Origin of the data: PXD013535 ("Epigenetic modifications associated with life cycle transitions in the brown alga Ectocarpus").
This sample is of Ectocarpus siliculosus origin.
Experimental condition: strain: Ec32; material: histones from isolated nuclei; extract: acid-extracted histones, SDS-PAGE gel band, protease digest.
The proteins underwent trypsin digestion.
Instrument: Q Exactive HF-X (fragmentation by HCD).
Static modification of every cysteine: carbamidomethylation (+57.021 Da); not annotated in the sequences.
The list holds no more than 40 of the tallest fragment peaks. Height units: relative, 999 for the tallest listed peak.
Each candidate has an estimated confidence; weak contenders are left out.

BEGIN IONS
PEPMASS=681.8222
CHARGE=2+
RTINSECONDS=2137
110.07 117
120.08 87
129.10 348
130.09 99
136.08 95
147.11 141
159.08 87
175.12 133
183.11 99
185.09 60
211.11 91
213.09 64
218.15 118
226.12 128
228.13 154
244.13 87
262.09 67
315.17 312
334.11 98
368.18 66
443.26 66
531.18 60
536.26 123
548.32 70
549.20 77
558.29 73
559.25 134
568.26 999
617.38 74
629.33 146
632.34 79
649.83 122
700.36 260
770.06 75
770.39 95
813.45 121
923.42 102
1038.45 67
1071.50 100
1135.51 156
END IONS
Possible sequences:
#1 LNPDGSM(+15.99)GLEASR: strong, 90%
PTMs: oxidation on M7
Elemental formula: C54H91N17O22S
Cleavages seen: 5 of 12
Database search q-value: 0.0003
Species: Ectocarpus siliculosus
Observed mass: 1361.630 Da
Order not fixed by the main ion series: L1-N2, G5-M7, G8-S12
Annotated peaks: y1+ = 175.12 | b2-NH3+ = 211.11 | b2+ = 228.13 | y11-CH4SO++ = 536.26 | y5-NH3+ = 558.29 | y11-H2O++ = 559.25 | y11++ = 568.26 | y6+ = 632.34 | y9+ = 923.42 | y10+ = 1038.45 | y11-CH4SO+ = 1071.50 | y11+ = 1135.51